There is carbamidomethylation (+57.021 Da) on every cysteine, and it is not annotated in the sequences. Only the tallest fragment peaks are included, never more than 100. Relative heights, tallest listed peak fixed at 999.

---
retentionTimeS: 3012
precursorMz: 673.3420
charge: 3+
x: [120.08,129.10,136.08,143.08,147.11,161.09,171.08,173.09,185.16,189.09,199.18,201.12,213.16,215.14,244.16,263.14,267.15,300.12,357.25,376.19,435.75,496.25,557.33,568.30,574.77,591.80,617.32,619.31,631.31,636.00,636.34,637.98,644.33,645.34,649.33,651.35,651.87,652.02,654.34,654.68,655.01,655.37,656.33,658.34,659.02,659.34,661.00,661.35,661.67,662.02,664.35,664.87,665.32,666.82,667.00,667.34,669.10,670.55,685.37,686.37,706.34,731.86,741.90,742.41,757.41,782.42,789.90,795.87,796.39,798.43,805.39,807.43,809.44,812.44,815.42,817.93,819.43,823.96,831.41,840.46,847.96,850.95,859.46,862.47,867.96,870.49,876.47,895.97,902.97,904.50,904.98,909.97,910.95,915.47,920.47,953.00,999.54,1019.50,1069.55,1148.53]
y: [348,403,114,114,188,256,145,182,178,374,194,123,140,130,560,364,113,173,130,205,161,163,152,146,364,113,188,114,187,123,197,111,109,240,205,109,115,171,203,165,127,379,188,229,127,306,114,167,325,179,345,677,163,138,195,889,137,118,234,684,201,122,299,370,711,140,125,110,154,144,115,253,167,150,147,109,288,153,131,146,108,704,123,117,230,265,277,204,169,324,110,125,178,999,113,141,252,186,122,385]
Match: STESMIRDVELAEEALPK (0.99)
Modified residues: none
Calculated monoisotopic mass: 2017.0038 Da
Precursor mass error: +0.2 ppm
Matched intensity: 42%
Cleavages seen: 16 of 17
Order taken from the database: D8-V9
Marked peaks: 915.47 y16++, 667.34 precursor-H2O+++, 757.41 y7, 850.95 y15++, 686.37 y6, 244.16 y2, 129.10 y1-H2O, 1148.53 b10, 189.09 b2, 574.77 b10++, 741.90 y13++, 870.49 y8, 161.09 a2, 807.43 y14++, 999.54 y9, 685.37 y12++, 147.11 y1, 631.31 b11++, 1019.50 b9, 300.12 b3-H2O, 435.75 y8++, 557.33 y5, 171.08 b2-H2O, 798.43 y14-H2O++, 666.82 b12++, 357.25 y3, 805.39 b7, 795.87 b14++, 644.33 y17+++

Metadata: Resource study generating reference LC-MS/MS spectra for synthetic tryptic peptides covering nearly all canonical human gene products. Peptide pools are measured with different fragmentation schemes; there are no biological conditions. Experimental condition: run type: standard. Precursors were fragmented using HCD. Sample: chemically synthesised peptides.